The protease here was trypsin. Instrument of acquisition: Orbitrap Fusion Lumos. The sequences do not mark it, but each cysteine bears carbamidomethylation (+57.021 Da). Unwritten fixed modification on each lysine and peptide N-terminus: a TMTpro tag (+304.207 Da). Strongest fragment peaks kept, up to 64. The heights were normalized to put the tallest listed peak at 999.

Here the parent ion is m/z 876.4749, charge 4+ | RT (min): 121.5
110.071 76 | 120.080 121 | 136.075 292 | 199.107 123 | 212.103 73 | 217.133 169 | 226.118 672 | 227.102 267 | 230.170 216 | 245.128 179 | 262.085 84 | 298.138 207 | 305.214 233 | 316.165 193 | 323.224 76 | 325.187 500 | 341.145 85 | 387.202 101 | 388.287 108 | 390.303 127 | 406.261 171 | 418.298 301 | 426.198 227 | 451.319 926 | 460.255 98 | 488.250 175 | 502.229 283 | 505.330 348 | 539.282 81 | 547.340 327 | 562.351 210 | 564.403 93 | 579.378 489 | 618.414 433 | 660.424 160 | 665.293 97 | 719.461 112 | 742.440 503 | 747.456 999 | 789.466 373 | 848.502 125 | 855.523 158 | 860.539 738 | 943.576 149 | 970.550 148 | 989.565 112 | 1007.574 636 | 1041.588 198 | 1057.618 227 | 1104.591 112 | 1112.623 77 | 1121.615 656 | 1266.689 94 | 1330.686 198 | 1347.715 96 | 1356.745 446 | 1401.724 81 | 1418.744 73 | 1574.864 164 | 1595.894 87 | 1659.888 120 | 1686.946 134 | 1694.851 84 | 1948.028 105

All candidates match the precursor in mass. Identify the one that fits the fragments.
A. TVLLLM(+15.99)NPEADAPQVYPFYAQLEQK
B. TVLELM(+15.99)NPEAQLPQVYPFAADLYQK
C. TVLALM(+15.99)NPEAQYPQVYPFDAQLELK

Answer: B
Compare the matched b and y ions: 5 for A, 18 for B and 5 for C.

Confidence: 99%
Identified fragments:
- 120.08: immonium F
- 136.08: immonium Y
- 199.11: int. PE-CO
- 212.10: int. NP
- 217.13: int. PF-CO
- 226.12: int. PQ
- 227.10: int. PE
- 245.13: int. PF
- 262.09: int. M(+15.99)N
- 298.14: int. PEA
- 305.21: cleaved tag
- 316.17: int. PFA
- 325.19: int. PQV
- 341.15: int. NPE
- 387.20: int. PFAA
- 406.26: b1
- 426.20: int. PEAQ
- 451.32: y1
- 488.25: int. PQVY
- 502.23: int. PFAAD
- 505.33: b2
- 539.28: int. PEAQL
- 562.35: y2-NH3
- 579.38: y2
- 618.41: b3
- 719.46: a4
- 742.44: y3
- 747.46: b4
- 855.52: y4
- 860.54: b5
- 943.58: b6-CH4SO
- 970.55: y5
- 989.57: b6-H2O
- 1007.57: b6
- 1041.59: y6
- 1057.62: b7-CH4SO
- 1104.59: b7-NH3
- 1112.62: y7
- 1121.62: b7
- 1330.69: b9-NH3
- 1347.72: b9
- 1356.75: y9
- 1401.72: b10-NH3
- 1418.74: b10
- 1595.89: b12-CH4SO
- 1659.89: b12